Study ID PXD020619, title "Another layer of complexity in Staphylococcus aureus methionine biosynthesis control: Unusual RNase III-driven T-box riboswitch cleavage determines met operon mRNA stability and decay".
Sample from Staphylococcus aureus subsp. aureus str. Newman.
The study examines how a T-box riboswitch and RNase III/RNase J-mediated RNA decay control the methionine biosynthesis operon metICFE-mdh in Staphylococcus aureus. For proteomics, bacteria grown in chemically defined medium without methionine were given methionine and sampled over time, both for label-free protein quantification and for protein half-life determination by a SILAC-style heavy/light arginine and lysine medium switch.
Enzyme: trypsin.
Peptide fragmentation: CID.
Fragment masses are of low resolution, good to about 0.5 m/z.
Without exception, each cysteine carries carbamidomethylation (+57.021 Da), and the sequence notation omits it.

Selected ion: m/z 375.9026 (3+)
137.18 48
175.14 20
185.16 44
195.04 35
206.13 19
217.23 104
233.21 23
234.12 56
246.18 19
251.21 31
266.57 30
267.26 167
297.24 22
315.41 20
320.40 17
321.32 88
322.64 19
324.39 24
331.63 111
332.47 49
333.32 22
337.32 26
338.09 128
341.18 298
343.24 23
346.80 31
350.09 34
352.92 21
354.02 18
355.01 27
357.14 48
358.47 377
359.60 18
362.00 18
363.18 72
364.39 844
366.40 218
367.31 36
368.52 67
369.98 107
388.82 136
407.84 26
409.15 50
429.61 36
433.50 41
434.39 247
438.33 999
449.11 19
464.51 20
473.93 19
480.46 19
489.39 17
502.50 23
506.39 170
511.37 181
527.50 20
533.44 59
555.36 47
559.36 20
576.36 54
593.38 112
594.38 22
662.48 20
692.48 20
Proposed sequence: NK[Label:13C(6)15N(2)]VNEVIK[Label:13C(6)15N(2)]R[Label:13C(6)15N(4)] (firm, 99%)
Modifications: a heavy SILAC label on K2, a heavy SILAC label on K8 and a heavy SILAC label on R9 | Theoretical neutral mass: 1124.6876 Da | Intensity explained: 41% | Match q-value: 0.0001 | Protein: Catabolite control protein A (ccpA, P67655) | Protein positions: 35-43 | Measured neutral mass: 1124.686 Da
Assignments: 438.33 (y7++), 434.39 (y3), 506.39 (y8++), 267.26 (y4++), 388.82 (y6++), 593.38 (b5), 331.63 (y5++), 369.98 (prec-H2O+++), 321.32 (y2), 533.44 (y4), 185.16 (y1), 251.21 (b2), 346.80 (b6++), 594.38 (b5 iso1), 297.24 (b5++)